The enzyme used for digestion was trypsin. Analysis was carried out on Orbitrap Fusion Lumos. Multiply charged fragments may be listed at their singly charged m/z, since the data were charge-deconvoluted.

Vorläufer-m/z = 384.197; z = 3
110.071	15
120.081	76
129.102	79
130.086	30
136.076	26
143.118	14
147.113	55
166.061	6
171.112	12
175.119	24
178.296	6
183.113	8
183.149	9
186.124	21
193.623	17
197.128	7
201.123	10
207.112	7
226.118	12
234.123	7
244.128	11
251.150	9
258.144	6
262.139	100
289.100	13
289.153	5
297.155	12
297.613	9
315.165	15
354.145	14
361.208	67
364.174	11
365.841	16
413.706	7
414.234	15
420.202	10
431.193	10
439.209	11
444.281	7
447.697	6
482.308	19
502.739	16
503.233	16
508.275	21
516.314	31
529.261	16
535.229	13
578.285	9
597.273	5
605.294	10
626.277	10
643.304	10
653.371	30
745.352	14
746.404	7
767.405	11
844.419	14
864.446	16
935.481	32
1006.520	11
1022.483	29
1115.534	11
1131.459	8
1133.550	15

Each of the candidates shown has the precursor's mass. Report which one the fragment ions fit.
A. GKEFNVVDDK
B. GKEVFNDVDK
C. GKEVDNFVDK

Choose C, GKEVDNFVDK. Matched b and y fragment ions: 5 for A, 7 for B and 10 for C.

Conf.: confident
Peak labels: 120.081 = imm. F, 129.102 = y1-H2O, 130.086 = y1-NH3, 147.113 = y1, 186.124 = b2, 244.128 = y2-H2O, 258.144 = int(KE), 262.139 = y2, 297.155 = b3-H2O, 315.165 = b3, 361.208 = y3, 414.234 = b4, 502.739 = b9(2+), 508.275 = y4, 529.261 = b5, 605.294 = y5-NH3, 626.277 = b6-NH3, 643.304 = b6